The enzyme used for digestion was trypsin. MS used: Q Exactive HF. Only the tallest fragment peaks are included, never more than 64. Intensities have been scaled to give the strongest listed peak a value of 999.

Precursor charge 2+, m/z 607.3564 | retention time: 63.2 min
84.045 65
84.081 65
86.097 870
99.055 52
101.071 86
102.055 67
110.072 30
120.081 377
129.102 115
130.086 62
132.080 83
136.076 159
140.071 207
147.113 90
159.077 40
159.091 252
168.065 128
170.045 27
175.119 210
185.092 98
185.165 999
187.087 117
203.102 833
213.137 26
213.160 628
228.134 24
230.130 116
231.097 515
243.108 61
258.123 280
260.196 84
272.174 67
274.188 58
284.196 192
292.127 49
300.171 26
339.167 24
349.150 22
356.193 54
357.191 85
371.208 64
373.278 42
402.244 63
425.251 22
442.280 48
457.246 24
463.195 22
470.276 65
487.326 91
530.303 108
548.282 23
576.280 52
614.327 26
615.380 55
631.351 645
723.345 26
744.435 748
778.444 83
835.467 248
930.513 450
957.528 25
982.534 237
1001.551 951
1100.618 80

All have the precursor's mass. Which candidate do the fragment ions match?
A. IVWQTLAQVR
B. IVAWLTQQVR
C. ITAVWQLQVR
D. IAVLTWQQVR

Answer: B
Count the b and y ions that match: 6 for A, 12 for B, 4 for C and 7 for D.

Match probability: 0.99
Ions assigned: 84.045 (Q-NH3 immonium); 86.097 (L/I immonium); 101.071 (Q immonium); 159.091 (W immonium); 175.119 (y1); 185.165 (a2); 213.160 (b2); 228.134 (int. QV); 230.130 (int. AW-CO); 258.123 (int. AW); 272.174 (int. WL-CO); 274.188 (y2); 284.196 (b3); 300.171 (int. WL); 356.193 (int. QQV); 357.191 (int. VAW); 371.208 (int. AWL); 402.244 (y3); 442.280 (a4); 457.246 (y7-NH3++); 470.276 (b4); 530.303 (y4); 614.327 (y5-NH3); 631.351 (y5); 744.435 (y6); 930.513 (y7); 1001.551 (y8); 1100.618 (y9)
Likely co-fragmented peptide: TEFGYQNLLK (2+), giving 147.113 (y1); 231.097 (b2); 260.196 (y2); 373.278 (y3); 487.326 (y4); 615.380 (y5); 778.444 (y6); 835.467 (y7); 982.534 (y8)